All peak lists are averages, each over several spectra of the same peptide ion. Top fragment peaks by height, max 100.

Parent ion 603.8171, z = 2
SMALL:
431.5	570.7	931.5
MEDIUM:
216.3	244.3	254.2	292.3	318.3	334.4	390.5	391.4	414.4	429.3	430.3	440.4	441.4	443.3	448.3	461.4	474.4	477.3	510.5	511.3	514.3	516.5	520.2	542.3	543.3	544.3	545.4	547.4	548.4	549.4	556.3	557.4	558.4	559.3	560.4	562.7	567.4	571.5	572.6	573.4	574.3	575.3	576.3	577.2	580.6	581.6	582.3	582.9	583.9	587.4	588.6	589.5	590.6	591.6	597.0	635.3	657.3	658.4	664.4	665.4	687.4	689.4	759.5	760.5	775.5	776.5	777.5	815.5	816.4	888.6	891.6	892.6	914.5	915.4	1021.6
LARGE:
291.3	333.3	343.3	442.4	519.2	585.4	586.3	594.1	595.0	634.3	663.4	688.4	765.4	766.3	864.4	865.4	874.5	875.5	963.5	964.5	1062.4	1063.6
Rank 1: (itraq4)-VVVMDADGTR
Certainty: 99%
PTMs: an iTRAQ 4-plex tag on the N-terminus
Molecular formula: C47[13C]3H87N14[15N]O17S
Monoisotopic mass: 1205.6196 Da
Share of listed intensity explained: 55%
Bond coverage: 8 of 9
Fragment annotation: 216.3 a1, 244.3 b1, 333.3 y3, 343.3 b2, 414.4 a3, 430.3 y4-H2O, 442.4 b3, 443.3 b3 isotope, 448.3 y4, 519.2 y5, 520.2 y5 isotope, 545.4 a4, 573.4 b4, 574.3 b4 isotope, 595.0 prec-H2O²⁺, 634.3 y6, 635.3 y6 isotope, 688.4 b5, 689.4 b5 isotope, 759.5 b6, 760.5 b6 isotope, 765.4 y7, 766.3 y7 isotope, 864.4 y8, 865.4 y8 isotope, 874.5 b7, 875.5 b7 isotope, 931.5 b8, 963.5 y9, 964.5 y9 isotope

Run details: The material is from Arabidopsis thaliana. Note that fragmentation was by CID. Fragments were measured at unit resolution, so match them within 0.5 m/z.